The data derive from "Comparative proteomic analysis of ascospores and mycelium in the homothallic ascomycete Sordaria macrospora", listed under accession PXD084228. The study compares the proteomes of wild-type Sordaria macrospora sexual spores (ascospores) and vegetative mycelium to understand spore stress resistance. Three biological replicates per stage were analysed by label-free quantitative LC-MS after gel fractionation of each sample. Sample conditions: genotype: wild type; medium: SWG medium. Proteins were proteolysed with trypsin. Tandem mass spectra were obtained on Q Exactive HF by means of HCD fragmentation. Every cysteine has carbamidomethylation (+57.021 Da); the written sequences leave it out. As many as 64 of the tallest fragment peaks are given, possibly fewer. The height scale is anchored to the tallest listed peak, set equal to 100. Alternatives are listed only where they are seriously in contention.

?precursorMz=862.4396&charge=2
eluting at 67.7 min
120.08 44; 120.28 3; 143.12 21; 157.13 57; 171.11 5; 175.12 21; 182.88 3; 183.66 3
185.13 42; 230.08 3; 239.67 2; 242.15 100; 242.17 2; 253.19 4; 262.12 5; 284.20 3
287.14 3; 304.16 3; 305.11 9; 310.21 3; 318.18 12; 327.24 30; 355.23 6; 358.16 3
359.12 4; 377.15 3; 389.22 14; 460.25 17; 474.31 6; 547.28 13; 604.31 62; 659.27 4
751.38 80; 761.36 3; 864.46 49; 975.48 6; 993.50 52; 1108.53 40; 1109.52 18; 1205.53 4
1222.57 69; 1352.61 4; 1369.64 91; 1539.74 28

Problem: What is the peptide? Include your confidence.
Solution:
1. AIGLFNDELFGSGVER 99%

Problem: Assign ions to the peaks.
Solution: immonium F = 120.08, int IG-CO = 143.12, a2 = 157.13, int IG = 171.11, y1 = 175.12, b2 = 185.13, int ND = 230.08, b3 = 242.15, int FN = 262.12, int IGL = 284.20, y2 = 304.16, int GLF = 318.18, a4 = 327.24, b4 = 355.23, int DEL = 358.16, int NDE = 359.12, int FND = 377.15, y4 = 460.25, y5 = 547.28, y6 = 604.31, y7 = 751.38, y8 = 864.46, y9-H2O = 975.48, y9 = 993.50, y10 = 1108.53, y11-NH3 = 1205.53, y11 = 1222.57, y12-NH3 = 1352.61, y12 = 1369.64, y14 = 1539.74

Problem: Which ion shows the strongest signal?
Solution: Assignment for m/z 242.15: b3, i.e. the first 3 residues (AIG), charge 1+.

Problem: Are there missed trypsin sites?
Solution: No, none.